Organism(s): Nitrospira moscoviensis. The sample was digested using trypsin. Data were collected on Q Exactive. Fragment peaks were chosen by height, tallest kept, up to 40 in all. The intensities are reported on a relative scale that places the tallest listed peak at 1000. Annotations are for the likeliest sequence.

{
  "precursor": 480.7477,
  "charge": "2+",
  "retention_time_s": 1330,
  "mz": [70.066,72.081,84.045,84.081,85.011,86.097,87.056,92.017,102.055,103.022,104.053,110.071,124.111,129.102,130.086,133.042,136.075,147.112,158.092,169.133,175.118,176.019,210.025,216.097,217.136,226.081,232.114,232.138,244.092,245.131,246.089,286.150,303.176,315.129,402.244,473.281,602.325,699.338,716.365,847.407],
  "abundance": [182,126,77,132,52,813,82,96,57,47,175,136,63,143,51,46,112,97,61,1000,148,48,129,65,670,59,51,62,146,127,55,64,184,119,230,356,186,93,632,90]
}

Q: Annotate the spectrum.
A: 175.118 is y1+; 232.138 is y2+; 303.176 is y3+; 402.244 is y4+; 473.281 is y5+; 602.325 is y6+; 716.365 is y7+; 847.407 is y8+; 245.131 is b2+; 158.092 is y1-NH3+; 286.150 is y3-NH3+; 699.338 is y7-NH3+; 217.136 is a2+; 216.097 is int(NE-CO); 226.081 is int(NE-H2O); 244.092 is int(NE); 246.089 is int(MN); 315.129 is int(NEA); 72.081 is imm. V; 84.045 is imm. E-H2O; 86.097 is imm. L/I; 87.056 is imm. N; 102.055 is imm. E; 104.053 is imm. M

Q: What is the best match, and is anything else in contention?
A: LMNEAVAGR [confident, 99%]

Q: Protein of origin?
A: Deoxyribose-phosphate aldolase (deoC, A0A0K2GE71), residues 171 to 179.

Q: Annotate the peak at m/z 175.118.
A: At m/z 175.118 the ion is y1+, which denotes the last residue (R), charge 1+.

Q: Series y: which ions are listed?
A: y1, y2, y3, y4, y5, y6, y7 and y8.

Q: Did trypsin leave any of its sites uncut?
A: The peptide contains none.